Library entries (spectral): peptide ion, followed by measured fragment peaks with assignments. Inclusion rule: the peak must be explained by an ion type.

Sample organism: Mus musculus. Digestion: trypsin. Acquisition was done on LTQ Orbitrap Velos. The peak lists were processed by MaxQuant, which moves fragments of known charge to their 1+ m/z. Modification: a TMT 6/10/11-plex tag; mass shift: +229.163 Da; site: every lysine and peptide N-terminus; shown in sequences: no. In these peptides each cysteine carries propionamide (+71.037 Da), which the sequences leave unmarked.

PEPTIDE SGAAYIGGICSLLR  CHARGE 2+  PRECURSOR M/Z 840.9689
112.087 5 imm(R-NH3)
136.075 8 imm(Y)
158.093 8 y1-NH3
175.119 62 y1
201.123 4 int. SL
228.135 3 int. IGG
230.170 54 tag ion
262.086 4 int. CS
271.177 13 y2-NH3
288.203 5 y2
289.207 12 a1
317.202 19 b1
346.231 4 a2
357.159 7 int. ICS-H2O
374.223 15 b2
375.169 6 int. ICS
384.261 5 y3-NH3
401.286 4 y3
417.266 18 a3
445.260 32 b3
488.305 11 a4
516.298 45 b4
645.336 3 y5-NH3
651.370 16 a5
662.369 4 y5
679.362 58 b5
792.445 31 b6
831.970 6 p-H2O(2+)
832.463 7 y7
849.469 15 b7
872.464 3 y8-NH3
889.492 32 y8
906.489 49 b8
1002.579 24 y9
1019.576 19 b9
1165.642 16 y10
1236.676 22 y11
1262.639 3 b11-H2O
1280.654 5 b11
1307.712 8 y12
1364.739 26 y13
1680.932 100 p
Confidence: 99%

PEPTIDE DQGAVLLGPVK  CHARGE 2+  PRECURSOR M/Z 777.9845
228.136 3 int. GAV
230.171 100 tag ion
317.202 7 a1
345.199 37 b1
376.276 49 y1
445.264 8 a2
473.253 10 b2
530.278 17 b3
572.397 29 y3
573.323 20 a4
601.317 56 b4
629.420 70 y4
672.391 13 a5
700.384 69 b5
742.504 30 y5
785.472 6 a6
813.469 57 b6
855.592 20 y6
926.557 31 b7
954.662 6 y7
983.573 22 b8
1082.727 6 y9
Confidence: 99%